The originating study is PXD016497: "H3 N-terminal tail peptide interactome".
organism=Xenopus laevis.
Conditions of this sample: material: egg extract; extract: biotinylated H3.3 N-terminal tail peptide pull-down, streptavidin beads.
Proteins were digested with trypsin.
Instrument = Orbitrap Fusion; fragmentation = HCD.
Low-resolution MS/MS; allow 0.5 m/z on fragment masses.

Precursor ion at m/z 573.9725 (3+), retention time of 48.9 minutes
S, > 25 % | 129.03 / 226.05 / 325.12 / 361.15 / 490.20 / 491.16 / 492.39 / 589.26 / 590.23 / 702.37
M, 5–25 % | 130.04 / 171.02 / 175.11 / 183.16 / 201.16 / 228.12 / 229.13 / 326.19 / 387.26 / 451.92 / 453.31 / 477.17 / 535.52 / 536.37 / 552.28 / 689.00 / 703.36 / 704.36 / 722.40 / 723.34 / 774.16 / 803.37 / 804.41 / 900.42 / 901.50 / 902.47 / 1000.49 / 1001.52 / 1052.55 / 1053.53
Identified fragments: 175.11 (y1), 361.15 (y3), 490.20 (y4), 589.26 (y5), 702.37 (y6), 803.37 (y7), 900.42 (y8), 228.12 (b2), 325.12 (b3), 453.31 (b4), 552.28 (b5), 722.40 (b7-H3PO4), 491.16 (y4+i), 590.23 (y5+i)
Peptide matches:
* KVPQVST[+79.9663]PTLVEVSR: 0.85
* KVPQVS[+79.9663]TPTLVEVSR: 0.15
Too few site-determining ions to place the modification firmly.
Mods: phosphorylation on T7; Theoretical neutral mass: 1718.8968 Da; Explained intensity: 50%; Neutral mass: 1718.896 Da; Order taken from the database: K1-V2, S6-T7, V13-S14